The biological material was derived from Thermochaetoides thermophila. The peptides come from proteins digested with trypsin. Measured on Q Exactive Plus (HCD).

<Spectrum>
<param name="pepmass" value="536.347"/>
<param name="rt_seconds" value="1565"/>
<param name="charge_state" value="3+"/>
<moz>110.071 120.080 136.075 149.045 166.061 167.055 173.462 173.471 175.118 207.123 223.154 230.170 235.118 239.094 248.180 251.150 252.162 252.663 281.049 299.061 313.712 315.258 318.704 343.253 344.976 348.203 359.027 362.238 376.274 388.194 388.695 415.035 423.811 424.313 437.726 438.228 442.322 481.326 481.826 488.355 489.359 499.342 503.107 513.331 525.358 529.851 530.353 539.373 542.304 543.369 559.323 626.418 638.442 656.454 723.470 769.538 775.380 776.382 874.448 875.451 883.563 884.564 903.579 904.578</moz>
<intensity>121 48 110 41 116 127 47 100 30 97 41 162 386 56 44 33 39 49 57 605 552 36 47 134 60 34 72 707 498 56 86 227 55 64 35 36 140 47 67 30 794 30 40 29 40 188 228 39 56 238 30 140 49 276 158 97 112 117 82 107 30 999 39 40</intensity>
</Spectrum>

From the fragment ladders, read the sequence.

The precursor at m/z 536.347, charge 3+, has a neutral mass of 1606.019 Da.

The y ions, taken from the C-terminus, build up from water plus a proton (19.018):
y1 376.274: +357.256 = K(+229.16)
y2 489.359: +113.085 = L/I
y3 626.418: +137.059 = H
y4 723.470: +97.052 = P
MH+ minus the last y ion: 883.56 = a gap (residues unknown)

The b-ion series, read from the N-terminus, with a start of 1.007 (one proton):
b1 343.253: +342.246 = L/I with the terminal +229.16
b2 442.322: +99.069 = V
b3 543.369: +101.047 = T
b4 656.454: +113.085 = L/I
b5 769.538: +113.084 = L/I
b6 884.564: +115.026 = D

Assigned peptide (tmt)-LVTIIDPHIK(tmt), theoretical mass 1606.022 Da. Caveat: nothing in these steps tells L from I.

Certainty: high, 99%
Interpreted peaks:
  110.071 imm(H)
  207.123 int(PH-CO)
  223.154 int(HI-CO)
  230.170 intact tag
  235.118 int(PH)
  251.150 int(HI)
  313.712 y3 2+
  315.258 a1
  343.253 b1
  348.203 int(PHI)
  362.238 y4 2+
  376.274 y1
  424.313 b2-H2O
  442.322 b2
  489.359 y2
  525.358 b3-H2O
  543.369 b3
  626.418 y3
  638.442 b4-H2O
  656.454 b4
  723.470 y4
  769.538 b5
  884.564 b6